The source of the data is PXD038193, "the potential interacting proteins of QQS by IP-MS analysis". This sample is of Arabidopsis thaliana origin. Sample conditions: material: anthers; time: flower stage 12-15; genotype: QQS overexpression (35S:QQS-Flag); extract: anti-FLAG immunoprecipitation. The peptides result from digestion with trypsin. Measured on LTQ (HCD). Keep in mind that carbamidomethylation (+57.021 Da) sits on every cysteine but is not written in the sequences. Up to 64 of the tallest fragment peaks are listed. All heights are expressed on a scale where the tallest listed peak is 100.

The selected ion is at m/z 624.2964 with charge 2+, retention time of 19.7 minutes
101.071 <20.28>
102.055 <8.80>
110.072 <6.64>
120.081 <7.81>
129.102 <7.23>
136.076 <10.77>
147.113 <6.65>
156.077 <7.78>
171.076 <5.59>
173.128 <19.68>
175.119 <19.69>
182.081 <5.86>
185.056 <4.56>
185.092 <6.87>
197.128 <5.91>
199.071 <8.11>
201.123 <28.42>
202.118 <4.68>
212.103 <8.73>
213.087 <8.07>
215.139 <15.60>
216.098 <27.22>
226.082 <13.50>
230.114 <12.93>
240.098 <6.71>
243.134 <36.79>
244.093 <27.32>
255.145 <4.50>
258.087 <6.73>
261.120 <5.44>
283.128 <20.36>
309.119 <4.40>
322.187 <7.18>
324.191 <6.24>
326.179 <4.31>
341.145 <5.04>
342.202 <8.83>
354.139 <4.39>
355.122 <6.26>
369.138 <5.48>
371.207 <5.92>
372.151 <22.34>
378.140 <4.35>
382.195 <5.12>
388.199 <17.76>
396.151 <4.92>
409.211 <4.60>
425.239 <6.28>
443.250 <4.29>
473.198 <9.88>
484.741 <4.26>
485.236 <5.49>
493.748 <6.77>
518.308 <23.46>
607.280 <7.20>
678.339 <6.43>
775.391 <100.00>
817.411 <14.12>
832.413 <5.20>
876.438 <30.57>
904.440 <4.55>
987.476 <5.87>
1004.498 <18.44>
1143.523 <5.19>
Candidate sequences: {"NEQTPCPVFR": "very strong"}
Mods: only the fixed ones; Molecular formula: C53H82N16O17S; Calculated mass: 1246.5765 Da; Mass error: +1.4 ppm; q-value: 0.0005; Measured neutral mass: 1246.578 Da
Peak labels:
101.071	Imm-Q
102.055	Imm-E
120.081	Imm-F
175.119	y1+
197.128	PV internal
202.118	QT-CO internal
212.103	QT-H2O internal
216.098	a2+
226.082	b2-H2O+
230.114	QT internal
244.093	b2+
322.187	y2+
354.139	b3-H2O+
355.122	b3-NH3+
372.151	b3+
388.199	y6++
473.198	b4+
493.748	y8-H2O++
518.308	y4+
678.339	y5+
775.391	y6+
876.438	y7+
987.476	y8-NH3+
1004.498	y8+